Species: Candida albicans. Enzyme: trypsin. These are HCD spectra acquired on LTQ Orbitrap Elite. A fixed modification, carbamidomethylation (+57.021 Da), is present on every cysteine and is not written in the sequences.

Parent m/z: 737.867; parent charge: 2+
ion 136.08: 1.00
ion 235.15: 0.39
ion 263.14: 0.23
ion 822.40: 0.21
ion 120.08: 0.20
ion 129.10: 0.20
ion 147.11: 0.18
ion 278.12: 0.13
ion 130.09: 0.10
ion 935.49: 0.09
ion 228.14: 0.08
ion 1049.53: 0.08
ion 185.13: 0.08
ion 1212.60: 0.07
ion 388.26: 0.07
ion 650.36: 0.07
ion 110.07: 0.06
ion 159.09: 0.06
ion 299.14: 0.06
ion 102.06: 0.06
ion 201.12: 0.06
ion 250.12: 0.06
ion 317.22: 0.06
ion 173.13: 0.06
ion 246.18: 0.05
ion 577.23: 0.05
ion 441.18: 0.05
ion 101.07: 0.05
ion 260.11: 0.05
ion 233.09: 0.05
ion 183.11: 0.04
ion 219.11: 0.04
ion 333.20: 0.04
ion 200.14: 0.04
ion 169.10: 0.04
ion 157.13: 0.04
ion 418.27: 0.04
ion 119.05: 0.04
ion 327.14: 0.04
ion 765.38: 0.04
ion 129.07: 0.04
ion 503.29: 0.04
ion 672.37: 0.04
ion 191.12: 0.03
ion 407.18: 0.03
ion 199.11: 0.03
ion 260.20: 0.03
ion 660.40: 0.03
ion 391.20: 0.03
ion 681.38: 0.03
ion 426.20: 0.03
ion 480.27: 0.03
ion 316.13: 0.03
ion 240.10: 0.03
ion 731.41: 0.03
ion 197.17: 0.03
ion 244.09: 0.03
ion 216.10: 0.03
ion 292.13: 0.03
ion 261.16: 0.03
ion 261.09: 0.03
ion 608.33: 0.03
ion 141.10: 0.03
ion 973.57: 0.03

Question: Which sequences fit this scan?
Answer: VYYNLGDFDAAVK, 99%

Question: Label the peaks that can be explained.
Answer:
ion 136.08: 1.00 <imm(Y)>
ion 235.15: 0.39 <a2>
ion 263.14: 0.23 <b2>
ion 822.40: 0.21 <y8>
ion 120.08: 0.20 <imm(F)>
ion 129.10: 0.20 <y1-H2O>
ion 147.11: 0.18 <y1>
ion 278.12: 0.13 <int YN>
ion 130.09: 0.10 <y1-NH3>
ion 935.49: 0.09 <y9>
ion 228.14: 0.08 <int NL>
ion 1049.53: 0.08 <y10>
ion 185.13: 0.08 <unknown>
ion 1212.60: 0.07 <y11>
ion 388.26: 0.07 <y4>
ion 650.36: 0.07 <y6>
ion 110.07: 0.06 <unknown>
ion 159.09: 0.06 <unknown>
ion 299.14: 0.06 <int YY-CO>
ion 102.06: 0.06 <unknown>
ion 201.12: 0.06 <unknown>
ion 250.12: 0.06 <int YN-CO>
ion 317.22: 0.06 <y3>
ion 173.13: 0.06 <unknown>
ion 246.18: 0.05 <y2>
ion 577.23: 0.05 <unknown>
ion 441.18: 0.05 <int YYN>
ion 101.07: 0.05 <unknown>
ion 260.11: 0.05 <unknown>
ion 233.09: 0.05 <unknown>
ion 183.11: 0.04 <unknown>
ion 219.11: 0.04 <unknown>
ion 333.20: 0.04 <unknown>
ion 200.14: 0.04 <int NL-CO>
ion 169.10: 0.04 <unknown>
ion 157.13: 0.04 <unknown>
ion 418.27: 0.04 <unknown>
ion 119.05: 0.04 <unknown>
ion 327.14: 0.04 <int YY>
ion 765.38: 0.04 <y7>
ion 129.07: 0.04 <unknown>
ion 503.29: 0.04 <y5>
ion 672.37: 0.04 <unknown>
ion 191.12: 0.03 <unknown>
ion 407.18: 0.03 <unknown>
ion 199.11: 0.03 <unknown>
ion 260.20: 0.03 <unknown>
ion 660.40: 0.03 <unknown>
ion 391.20: 0.03 <int YNL>
ion 681.38: 0.03 <unknown>
ion 426.20: 0.03 <b3>
ion 480.27: 0.03 <unknown>
ion 316.13: 0.03 <unknown>
ion 240.10: 0.03 <unknown>
ion 731.41: 0.03 <unknown>
ion 197.17: 0.03 <unknown>
ion 244.09: 0.03 <unknown>
ion 216.10: 0.03 <unknown>
ion 292.13: 0.03 <unknown>
ion 261.16: 0.03 <unknown>
ion 261.09: 0.03 <unknown>
ion 608.33: 0.03 <unknown>
ion 141.10: 0.03 <unknown>
ion 973.57: 0.03 <unknown>

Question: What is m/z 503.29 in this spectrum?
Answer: m/z 503.29 corresponds to y5, i.e. the last 5 residues (DAAVK), charge 1+.

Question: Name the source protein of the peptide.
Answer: 26S proteasome regulatory subunit RPN2 (RPN2, Q5A3L0), residues 68 to 80.